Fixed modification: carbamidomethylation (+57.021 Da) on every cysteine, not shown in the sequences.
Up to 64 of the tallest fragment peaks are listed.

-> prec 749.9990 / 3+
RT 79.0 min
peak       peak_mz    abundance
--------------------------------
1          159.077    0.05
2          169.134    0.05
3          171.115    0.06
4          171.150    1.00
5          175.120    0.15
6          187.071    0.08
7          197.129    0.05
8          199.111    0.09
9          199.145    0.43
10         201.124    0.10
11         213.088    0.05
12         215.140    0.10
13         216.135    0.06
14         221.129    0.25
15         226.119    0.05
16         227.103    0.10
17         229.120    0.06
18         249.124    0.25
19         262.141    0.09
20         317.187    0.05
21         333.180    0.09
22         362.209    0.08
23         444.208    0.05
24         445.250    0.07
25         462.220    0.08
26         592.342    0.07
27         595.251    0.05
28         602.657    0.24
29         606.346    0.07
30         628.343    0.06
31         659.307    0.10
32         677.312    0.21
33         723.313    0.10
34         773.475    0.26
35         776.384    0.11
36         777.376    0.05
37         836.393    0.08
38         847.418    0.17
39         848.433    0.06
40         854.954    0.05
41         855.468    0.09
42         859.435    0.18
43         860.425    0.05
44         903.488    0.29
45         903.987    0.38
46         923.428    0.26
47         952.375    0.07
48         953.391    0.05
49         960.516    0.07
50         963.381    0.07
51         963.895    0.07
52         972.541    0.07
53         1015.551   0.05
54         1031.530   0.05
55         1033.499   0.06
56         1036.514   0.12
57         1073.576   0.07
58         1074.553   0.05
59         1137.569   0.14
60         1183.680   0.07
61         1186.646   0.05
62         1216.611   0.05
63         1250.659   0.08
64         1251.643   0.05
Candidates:
  VVYGGGAAEISCALAVSQEADK + an iron(III) ion in place of three protons (+52.911 Da) (site open) 0.40
  another sequence or form 0.60
Measured neutral mass: 2246.975 Da
Annotated peaks: 262.14 [y2+]; 333.18 [y3+]; 462.22 [y4+]; 677.31 [y6+]; 776.38 [y7+]; 847.42 [y8+]; 960.52 [y9+]; 1031.53 [y10+]; 199.15 [b2+]; 362.21 [b3+]; 444.21 [y4-H2O+]; 659.31 [y6-H2O+]; 952.38 [b10-H2O+]; 171.15 [a2+]

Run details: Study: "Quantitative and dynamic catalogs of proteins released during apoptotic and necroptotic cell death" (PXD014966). Sample origin: Homo sapiens. The protease used was trypsin. MS2 fragmentation method: HCD.